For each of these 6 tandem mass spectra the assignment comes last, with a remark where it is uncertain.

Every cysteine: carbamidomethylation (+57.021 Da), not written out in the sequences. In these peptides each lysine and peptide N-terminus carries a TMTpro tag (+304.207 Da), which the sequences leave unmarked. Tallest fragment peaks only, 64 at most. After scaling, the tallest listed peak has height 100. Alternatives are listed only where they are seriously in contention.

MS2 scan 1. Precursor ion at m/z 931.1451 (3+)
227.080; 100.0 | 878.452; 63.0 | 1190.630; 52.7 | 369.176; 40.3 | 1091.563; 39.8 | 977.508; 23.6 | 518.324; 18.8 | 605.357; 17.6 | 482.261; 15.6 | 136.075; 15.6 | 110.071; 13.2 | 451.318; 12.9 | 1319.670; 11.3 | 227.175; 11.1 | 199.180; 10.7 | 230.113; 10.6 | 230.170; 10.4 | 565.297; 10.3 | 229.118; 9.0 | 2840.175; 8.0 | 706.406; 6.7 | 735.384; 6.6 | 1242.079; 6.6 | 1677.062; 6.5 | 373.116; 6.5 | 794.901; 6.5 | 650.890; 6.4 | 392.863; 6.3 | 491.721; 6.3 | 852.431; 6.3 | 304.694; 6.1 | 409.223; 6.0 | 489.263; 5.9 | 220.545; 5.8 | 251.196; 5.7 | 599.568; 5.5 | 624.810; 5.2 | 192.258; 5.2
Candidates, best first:
1) NVSTGDVNVEMNAAP(+15.99)GVDLTQLLN 55%
2) NVSTGDVNVEM(+15.99)NAAPGVDLTQLLN 35%
Peak identities under the best match: 199.180 int. LL-CO | 227.175 int. LL | 229.118 y2-NH3 | 230.113 int. TQ | 518.324 b2 | 605.357 b3 | 706.406 b4 | 878.452 b6 | 1091.563 b8 | 1190.630 b9 | 1319.670 b10

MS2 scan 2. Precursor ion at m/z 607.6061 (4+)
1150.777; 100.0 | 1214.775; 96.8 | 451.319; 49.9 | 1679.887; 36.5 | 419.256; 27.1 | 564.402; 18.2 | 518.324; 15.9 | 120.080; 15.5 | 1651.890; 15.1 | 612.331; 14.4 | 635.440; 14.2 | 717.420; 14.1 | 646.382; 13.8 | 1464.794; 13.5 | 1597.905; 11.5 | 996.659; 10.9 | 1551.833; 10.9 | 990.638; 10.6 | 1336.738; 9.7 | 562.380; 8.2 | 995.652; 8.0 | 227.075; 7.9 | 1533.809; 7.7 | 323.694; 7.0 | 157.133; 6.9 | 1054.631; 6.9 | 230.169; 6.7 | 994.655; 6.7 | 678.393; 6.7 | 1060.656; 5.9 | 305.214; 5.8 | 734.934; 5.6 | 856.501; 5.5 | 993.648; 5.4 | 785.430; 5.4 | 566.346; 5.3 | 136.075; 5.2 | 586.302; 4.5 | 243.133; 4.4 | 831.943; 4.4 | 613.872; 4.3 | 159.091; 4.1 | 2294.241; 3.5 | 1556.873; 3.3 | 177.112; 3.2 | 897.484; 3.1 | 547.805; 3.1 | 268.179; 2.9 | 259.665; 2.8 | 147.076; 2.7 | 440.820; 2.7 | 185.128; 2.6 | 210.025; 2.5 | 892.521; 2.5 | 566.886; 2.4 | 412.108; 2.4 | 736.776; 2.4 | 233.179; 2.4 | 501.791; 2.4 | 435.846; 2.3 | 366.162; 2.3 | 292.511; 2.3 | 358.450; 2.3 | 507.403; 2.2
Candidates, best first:
1) NVQALEIELQSQLALK with a sodium ion in place of a proton (+21.982 Da); the site is not settled 90%
Peak identities: 305.214 tag ion | 419.256 b1 | 451.319 y1 | 518.324 b2 | 564.402 y2 | 635.440 y3 | 646.382 b3 | 678.393 y9²⁺ | 717.420 b4 | 734.934 y10²⁺ | 1336.738 b9 | 1464.794 b10 | 1533.809 b11-H2O | 1551.833 b11 | 1597.905 y11 | 1651.890 a12 | 1679.887 b12

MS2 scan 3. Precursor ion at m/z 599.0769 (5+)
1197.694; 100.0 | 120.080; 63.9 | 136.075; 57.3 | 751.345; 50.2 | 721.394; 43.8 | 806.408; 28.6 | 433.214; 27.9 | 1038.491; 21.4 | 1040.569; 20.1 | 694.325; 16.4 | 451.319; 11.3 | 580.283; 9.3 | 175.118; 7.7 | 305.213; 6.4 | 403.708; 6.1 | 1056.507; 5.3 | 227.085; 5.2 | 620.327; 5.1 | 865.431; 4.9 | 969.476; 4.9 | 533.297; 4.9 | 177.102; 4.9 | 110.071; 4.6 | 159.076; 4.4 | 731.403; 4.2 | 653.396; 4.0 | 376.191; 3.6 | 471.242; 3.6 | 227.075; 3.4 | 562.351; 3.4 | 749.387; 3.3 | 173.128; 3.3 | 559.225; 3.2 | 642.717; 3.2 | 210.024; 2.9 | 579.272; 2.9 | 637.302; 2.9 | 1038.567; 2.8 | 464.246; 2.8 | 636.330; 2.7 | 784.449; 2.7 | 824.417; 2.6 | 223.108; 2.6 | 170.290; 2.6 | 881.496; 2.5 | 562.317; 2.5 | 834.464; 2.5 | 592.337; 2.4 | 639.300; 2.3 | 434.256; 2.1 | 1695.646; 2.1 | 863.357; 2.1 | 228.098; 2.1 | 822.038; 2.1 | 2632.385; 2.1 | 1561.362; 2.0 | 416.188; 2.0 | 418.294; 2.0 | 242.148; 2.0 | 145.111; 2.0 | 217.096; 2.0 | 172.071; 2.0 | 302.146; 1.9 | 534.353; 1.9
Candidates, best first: unidentified

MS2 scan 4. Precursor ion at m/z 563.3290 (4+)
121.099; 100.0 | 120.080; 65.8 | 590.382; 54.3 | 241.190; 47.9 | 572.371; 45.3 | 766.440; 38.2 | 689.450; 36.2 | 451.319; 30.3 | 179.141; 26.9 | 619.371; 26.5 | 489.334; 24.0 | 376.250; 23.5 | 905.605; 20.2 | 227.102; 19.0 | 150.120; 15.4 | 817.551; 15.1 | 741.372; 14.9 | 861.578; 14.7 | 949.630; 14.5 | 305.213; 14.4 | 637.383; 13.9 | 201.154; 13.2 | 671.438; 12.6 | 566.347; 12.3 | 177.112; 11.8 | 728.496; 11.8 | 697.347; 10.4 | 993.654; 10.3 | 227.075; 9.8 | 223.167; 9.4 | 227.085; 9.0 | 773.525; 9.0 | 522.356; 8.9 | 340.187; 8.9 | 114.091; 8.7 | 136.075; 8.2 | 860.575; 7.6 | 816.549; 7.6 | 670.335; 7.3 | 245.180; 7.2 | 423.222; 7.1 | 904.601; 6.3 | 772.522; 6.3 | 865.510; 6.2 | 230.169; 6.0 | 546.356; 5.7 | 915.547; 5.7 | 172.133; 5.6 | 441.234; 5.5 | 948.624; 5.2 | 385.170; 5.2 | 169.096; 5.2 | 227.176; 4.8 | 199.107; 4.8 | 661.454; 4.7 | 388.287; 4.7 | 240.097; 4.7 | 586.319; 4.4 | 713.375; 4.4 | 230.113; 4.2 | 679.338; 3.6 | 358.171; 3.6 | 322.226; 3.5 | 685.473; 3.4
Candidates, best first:
1) ALTVPELTQQVFD(-18.01)AK 85%
Peak identities: 120.080 imm. F | 305.213 tag ion | 340.187 int. PEL | 358.171 int. TQQ | 376.250 b1 | 441.234 int. PELT | 451.319 y1 | 489.334 b2 | 522.356 y2 | 572.371 b3-H2O | 590.382 b3 | 619.371 y3 | 661.454 a4 | 671.438 b4-H2O | 689.450 b4 | 697.347 int. PELTQQ | 766.440 y4 | 865.510 y5 | 915.547 b6

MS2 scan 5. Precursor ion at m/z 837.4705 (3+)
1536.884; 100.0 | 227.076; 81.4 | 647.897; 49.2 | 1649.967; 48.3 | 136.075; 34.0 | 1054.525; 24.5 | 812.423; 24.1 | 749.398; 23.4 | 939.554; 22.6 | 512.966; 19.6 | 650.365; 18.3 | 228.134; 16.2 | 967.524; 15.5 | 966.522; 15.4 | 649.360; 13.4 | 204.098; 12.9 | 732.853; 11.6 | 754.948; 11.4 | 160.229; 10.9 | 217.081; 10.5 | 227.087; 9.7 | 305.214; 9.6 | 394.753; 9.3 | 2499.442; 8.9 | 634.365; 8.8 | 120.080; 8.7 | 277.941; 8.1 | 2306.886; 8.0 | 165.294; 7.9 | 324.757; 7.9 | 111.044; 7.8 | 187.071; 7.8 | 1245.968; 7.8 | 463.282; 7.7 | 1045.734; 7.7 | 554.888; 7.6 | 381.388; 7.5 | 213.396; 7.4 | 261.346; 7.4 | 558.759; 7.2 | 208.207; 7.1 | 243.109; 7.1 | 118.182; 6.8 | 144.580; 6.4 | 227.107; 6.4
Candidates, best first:
1) TIDDLKNQILNLTTDNA 90%
Peak identities: 187.071 y2-NH3 | 204.098 y2 | 305.214 tag ion | 647.897 b6²⁺ | 749.398 b4 | 1536.884 b8 | 1649.967 b9

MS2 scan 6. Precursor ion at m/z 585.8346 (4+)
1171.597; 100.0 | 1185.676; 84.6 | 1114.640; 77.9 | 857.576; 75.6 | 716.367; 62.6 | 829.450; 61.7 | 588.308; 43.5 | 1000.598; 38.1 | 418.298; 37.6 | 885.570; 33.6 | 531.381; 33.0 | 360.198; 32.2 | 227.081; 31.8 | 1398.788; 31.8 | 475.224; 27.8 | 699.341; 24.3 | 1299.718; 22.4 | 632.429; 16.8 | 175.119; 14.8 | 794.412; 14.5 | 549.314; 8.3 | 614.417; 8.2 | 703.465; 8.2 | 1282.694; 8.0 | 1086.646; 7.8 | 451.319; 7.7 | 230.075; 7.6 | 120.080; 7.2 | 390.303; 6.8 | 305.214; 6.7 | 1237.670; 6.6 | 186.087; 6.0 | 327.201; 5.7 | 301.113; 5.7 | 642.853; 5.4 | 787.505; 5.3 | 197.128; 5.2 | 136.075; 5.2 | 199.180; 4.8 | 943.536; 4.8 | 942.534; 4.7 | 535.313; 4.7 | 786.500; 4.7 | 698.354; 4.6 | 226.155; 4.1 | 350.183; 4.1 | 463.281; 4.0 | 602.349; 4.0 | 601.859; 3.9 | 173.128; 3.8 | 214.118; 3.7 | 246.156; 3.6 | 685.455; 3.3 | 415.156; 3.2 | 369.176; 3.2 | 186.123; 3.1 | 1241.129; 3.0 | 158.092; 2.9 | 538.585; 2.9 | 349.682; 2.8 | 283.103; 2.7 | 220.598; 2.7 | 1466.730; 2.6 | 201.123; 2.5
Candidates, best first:
1) ILTAT(-18.01)VDNANVLLQIDNAR 65%
2) ILTATVD(-18.01)NANVLLQIDNAR 20%
Peak identities under the best match: 158.092 y1-NH3 | 175.119 y1 | 186.087 int. NA | 186.123 int. NV-CO | 214.118 int. NV | 230.075 int. DN | 246.156 y2 | 301.113 int. DNA | 305.214 tag ion | 327.201 int. NVL | 349.682 y6-H2O²⁺ | 360.198 y3 | 369.176 int. AT(-18.01)VD | 390.303 a1 | 415.156 int. DNAN | 418.298 b1 | 475.224 y4 | 531.381 b2 | 588.308 y5 | 614.417 b3-H2O | 632.429 b3 | 685.455 b4-H2O | 698.354 y6-H2O | 699.341 y6-NH3 | 703.465 b4 | 716.367 y6 | 786.500 b5 | 829.450 y7 | 857.576 a6 | 885.570 b6 | 942.534 y8 | 943.536 y8 isotope | 1000.598 b7 | 1086.646 a8 | 1114.640 b8 | 1185.676 b9 | 1282.694 b10-NH3 | 1299.718 b10 | 1398.788 b11

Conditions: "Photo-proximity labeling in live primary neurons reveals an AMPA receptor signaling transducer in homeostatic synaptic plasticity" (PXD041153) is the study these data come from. Organism of origin: Rattus norvegicus. Photo-proximity labeling with antibody-conjugated flavin photocatalysts was used in live primary rat neurons to biotinylate and recover proteins near the GluA1 subunit of AMPA receptors. Enriched proteins were quantified by TMT multiplexed proteomics to find interactors, leading to a calcium sensor involved in homeostatic plasticity. Digest: trypsin. These spectra were measured on Orbitrap Exploris 480. Note that fragments of known charge are reported as if singly charged.